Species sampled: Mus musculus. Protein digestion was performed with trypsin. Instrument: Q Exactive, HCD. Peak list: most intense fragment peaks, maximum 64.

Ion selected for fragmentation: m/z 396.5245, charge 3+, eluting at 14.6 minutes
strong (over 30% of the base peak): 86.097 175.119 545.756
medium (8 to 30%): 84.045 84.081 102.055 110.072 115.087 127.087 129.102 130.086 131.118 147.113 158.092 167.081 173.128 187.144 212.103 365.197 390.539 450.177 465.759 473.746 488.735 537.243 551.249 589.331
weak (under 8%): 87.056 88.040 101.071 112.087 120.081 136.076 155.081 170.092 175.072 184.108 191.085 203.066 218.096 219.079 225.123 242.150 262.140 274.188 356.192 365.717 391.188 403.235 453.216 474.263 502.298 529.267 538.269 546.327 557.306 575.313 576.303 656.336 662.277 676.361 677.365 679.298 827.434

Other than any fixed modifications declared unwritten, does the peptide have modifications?
Yes - carbamidomethylation on C8.

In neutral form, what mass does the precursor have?
(m/z − 1.00728) × 3 = 1186.552 Da.

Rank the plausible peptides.
1. PNAAIRDC(cam)DR, very high, 99%

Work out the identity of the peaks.
175.12 (y1); 450.18 (y3); 453.22 (y7++); 488.74 (y8++); 545.76 (y9++); 212.10 (b2); 158.09 (y1-NH3); 537.24 (y9-NH3++); 184.11 (a2); 86.10 (Imm-L/I); 87.06 (Imm-N); 88.04 (Imm-D); 112.09 (Imm-R-NH3)

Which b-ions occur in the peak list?
b2.

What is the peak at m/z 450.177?
The signal at m/z 450.177 is annotated y3: the last 3 residues (CDR), charge 1+.